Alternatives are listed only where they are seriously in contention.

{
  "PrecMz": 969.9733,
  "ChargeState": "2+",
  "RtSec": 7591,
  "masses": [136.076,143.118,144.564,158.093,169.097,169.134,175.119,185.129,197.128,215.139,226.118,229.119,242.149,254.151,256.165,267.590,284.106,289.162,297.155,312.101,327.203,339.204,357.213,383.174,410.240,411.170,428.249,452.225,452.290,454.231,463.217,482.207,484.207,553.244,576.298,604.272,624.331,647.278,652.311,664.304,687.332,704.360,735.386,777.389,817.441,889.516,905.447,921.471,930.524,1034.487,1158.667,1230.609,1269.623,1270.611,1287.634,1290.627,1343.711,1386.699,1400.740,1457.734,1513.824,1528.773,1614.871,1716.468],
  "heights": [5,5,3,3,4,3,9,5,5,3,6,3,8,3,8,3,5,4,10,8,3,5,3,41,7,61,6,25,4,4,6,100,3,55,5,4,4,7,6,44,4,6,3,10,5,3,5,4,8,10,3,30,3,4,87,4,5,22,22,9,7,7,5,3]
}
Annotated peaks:
y_1: 175.119
y_2: 289.162
y_3: 452.225
y_5: 664.304
y_6: 777.389
y_10: 1230.609
y_11: 1287.634
y_12: 1386.699
y_13: 1457.734
y_14: 1528.773
b_3: 312.101
b_4: 411.170
b_5: 482.207
b_6: 553.244
b_7: 652.311
b_10: 905.447
y_1-NH3: 158.093
y_5-NH3: 647.278
y_11-H2O: 1269.623
y_11-NH3: 1270.611
a_3: 284.106
a_4: 383.174
internal-PA: 169.097
internal-PV-CO: 169.134
internal-PV: 197.128
internal-VE: 229.119
internal-QL: 242.149
internal-VGP: 254.151
internal-QLP: 339.204
internal-PAVAA: 410.240
internal-PVEQ: 454.231
immonium Y: 136.076
Ranking: {"C(pyrocam)PAVAAVGPVEQLPDYNR": 0.70, "something unlisted": 0.30}

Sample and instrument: The sample comes from Dicentrarchus labrax. Experimental condition: material: liver; time: 85 days of feeding. The protease used was trypsin. Instrument used: Q Exactive.